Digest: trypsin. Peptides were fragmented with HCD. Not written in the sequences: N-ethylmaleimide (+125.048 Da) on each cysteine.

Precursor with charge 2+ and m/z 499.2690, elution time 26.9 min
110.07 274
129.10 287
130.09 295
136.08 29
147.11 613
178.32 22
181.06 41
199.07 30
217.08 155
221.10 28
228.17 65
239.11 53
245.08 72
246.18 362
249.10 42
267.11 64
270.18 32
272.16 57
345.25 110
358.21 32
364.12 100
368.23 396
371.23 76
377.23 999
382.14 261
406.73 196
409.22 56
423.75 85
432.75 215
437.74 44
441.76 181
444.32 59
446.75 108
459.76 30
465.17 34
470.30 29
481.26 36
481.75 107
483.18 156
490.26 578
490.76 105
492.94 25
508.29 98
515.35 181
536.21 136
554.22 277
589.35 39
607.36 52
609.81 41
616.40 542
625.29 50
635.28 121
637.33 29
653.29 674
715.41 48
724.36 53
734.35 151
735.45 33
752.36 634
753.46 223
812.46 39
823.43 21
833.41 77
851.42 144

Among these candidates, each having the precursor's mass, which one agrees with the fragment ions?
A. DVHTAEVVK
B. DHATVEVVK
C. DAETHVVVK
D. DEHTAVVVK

Choice D (DEHTAVVVK).

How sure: 99%
Marked peaks:
* 110.07 = H immonium
* 129.10 = y1-H2O
* 130.09 = y1-NH3
* 147.11 = y1
* 217.08 = a2
* 221.10 = internal HT-H2O
* 228.17 = y2-H2O
* 239.11 = internal HT
* 245.08 = b2
* 246.18 = y2
* 249.10 = internal EH-H2O
* 267.11 = internal EH
* 270.18 = internal AVV
* 272.16 = internal TAV
* 345.25 = y3
* 364.12 = b3-H2O
* 368.23 = y7-H2O 2+
* 371.23 = internal TAVV
* 377.23 = y7 2+
* 382.14 = b3
* 409.22 = internal HTAV
* 432.75 = y8-H2O 2+
* 441.76 = y8 2+
* 444.32 = y4
* 465.17 = b4-H2O
* 483.18 = b4
* 490.26 = precursor-H2O 2+
* 490.76 = precursor-NH3 2+
* 515.35 = y5
* 536.21 = b5-H2O
* 554.22 = b5
* 616.40 = y6
* 625.29 = a6
* 635.28 = b6-H2O
* 653.29 = b6
* 724.36 = a7
* 734.35 = b7-H2O
* 735.45 = y7-H2O
* 752.36 = b7
* 753.46 = y7
* 823.43 = a8
* 833.41 = b8-H2O
* 851.42 = b8